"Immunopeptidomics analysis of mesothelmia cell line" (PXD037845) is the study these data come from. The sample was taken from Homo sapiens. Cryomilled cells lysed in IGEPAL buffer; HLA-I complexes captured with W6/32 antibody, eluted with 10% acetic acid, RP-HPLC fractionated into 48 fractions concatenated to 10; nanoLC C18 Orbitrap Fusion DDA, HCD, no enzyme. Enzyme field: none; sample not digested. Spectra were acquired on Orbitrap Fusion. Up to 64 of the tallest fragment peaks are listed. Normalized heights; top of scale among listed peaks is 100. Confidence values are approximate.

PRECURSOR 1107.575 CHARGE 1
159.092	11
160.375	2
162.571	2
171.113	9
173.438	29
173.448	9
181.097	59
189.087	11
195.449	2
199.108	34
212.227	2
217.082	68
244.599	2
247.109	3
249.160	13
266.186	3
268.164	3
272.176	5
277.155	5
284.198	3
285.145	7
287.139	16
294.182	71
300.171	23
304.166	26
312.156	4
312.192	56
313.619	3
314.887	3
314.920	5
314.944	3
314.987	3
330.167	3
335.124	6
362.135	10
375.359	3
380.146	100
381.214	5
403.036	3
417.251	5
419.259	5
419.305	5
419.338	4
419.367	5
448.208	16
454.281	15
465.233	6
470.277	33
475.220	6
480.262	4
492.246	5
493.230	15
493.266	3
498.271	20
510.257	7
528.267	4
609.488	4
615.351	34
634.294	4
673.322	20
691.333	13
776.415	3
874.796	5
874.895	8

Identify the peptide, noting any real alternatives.
1) SEYLPTLWV - near certain, 99%

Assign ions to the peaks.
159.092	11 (immonium W)
160.375	2 (?)
162.571	2 (?)
171.113	9 (?)
173.438	29 (?)
173.448	9 (?)
181.097	59 (?)
189.087	11 (a2)
195.449	2 (?)
199.108	34 (?)
212.227	2 (?)
217.082	68 (b2)
244.599	2 (?)
247.109	3 (?)
249.160	13 (?)
266.186	3 (?)
268.164	3 (?)
272.176	5 (?)
277.155	5 (?)
284.198	3 (?)
285.145	7 (?)
287.139	16 (?)
294.182	71 (internal LPT-H2O)
300.171	23 (?)
304.166	26 (y2)
312.156	4 (?)
312.192	56 (internal LPT)
313.619	3 (?)
314.887	3 (?)
314.920	5 (?)
314.944	3 (?)
314.987	3 (?)
330.167	3 (?)
335.124	6 (?)
362.135	10 (?)
375.359	3 (?)
380.146	100 (b3)
381.214	5 (?)
403.036	3 (?)
417.251	5 (y3)
419.259	5 (?)
419.305	5 (?)
419.338	4 (?)
419.367	5 (?)
448.208	16 (?)
454.281	15 (?)
465.233	6 (a4)
470.277	33 (?)
475.220	6 (b4-H2O)
480.262	4 (?)
492.246	5 (?)
493.230	15 (b4)
493.266	3 (?)
498.271	20 (internal PTLW)
510.257	7 (?)
528.267	4 (?)
609.488	4 (?)
615.351	34 (y5)
634.294	4 (?)
673.322	20 (b6-H2O)
691.333	13 (b6)
776.415	3 (?)
874.796	5 (?)
874.895	8 (?)

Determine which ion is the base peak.
The signal at m/z 380.146 corresponds to b3, namely the first 3 residues (SEY), charge 1+.

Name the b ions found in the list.
b2, b3, b4 and b6.

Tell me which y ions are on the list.
y2, y3 and y5.